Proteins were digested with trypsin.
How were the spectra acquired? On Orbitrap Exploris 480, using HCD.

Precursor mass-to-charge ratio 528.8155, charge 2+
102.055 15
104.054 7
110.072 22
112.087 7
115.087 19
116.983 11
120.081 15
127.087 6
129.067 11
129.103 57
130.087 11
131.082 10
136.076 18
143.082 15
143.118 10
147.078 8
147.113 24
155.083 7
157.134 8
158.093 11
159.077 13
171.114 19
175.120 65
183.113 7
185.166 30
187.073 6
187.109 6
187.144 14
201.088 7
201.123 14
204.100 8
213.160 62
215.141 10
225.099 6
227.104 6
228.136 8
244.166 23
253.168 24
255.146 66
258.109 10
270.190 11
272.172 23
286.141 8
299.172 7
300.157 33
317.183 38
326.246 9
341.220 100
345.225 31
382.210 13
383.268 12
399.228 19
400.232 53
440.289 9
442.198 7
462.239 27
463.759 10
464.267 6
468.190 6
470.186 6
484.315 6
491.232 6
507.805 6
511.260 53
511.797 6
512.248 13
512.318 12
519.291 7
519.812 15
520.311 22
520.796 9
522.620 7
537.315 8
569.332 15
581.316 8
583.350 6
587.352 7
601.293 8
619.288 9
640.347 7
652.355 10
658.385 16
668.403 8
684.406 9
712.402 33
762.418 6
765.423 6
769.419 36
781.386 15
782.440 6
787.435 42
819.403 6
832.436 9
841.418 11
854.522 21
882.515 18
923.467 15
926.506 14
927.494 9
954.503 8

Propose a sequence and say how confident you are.
LREALEGIR [99%]

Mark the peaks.
102.055: imm E
112.087: imm R-NH3
158.093: y1-NH3
175.120: y1
253.168: b2-NH3
270.190: b2
300.157: internal-LEG
345.225: y3
382.210: b3-NH3
399.228: b3
463.759: y8-NH3++
519.812: precursor-H2O++
569.332: y5-H2O
583.350: b5
587.352: y5
658.385: y6
684.406: a6
712.402: b6
769.419: b7
787.435: y7
882.515: b8
926.506: y8-NH3

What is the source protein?
Glycolate oxidase, subunit GlcD, putative (DVU_0827, Q72DV2, Nitratidesulfovibrio vulgaris), residues 362 to 370.